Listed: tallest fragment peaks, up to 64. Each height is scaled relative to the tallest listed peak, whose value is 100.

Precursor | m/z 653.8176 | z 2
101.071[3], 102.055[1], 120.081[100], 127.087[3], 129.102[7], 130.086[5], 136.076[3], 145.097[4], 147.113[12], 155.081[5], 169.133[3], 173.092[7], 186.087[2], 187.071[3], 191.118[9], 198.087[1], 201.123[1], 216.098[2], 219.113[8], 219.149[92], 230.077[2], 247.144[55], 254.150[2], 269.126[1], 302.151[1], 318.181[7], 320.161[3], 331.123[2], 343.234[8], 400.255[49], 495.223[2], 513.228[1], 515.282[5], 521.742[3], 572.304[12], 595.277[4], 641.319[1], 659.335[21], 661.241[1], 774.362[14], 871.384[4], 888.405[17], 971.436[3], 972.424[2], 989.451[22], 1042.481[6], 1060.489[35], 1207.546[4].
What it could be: {"VFATNDSGDGPVK": 0.99}
Modifications: none
Calculated monoisotopic mass: 1305.6201 Da
Mass error: +0.4 ppm
Bonds covered: 11 of 12
Organism: Danio rerio
Neutral mass: 1305.621 Da
Residues the ladder does not order: P11-V12
Fragment matches: 120.081 F immonium, 127.087 int. GP-CO, 129.102 y1-H2O, 130.086 y1-NH3, 145.097 int. AT-CO, 147.113 y1, 155.081 int. GP, 173.092 int. AT, 191.118 int. FA-CO, 198.087 int. TN-H2O, 216.098 int. TN, 219.113 int. FA, 219.149 a2, 230.077 int. ND, 247.144 b2, 254.150 int. GPV, 302.151 int. FAT-H2O, 318.181 b3, 320.161 int. FAT, 331.123 int. TND, 343.234 y3, 400.255 y4, 515.282 y5, 521.742 y11-H2O 2+, 572.304 y6, 595.277 y12-H2O 2+, 641.319 y7-H2O, 659.335 y7, 774.362 y8, 871.384 y9-NH3, 888.405 y9, 971.436 y10-H2O, 972.424 y10-NH3, 989.451 y10, 1042.481 y11-H2O, 1060.489 y11, 1207.546 y12

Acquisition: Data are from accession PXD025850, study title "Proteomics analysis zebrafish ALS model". The material is from Danio rerio. Experimental condition: material: whole larvae; time: 6 days post fertilization. Peptides were produced with trypsin as the protease. Which instrument? Q Exactive.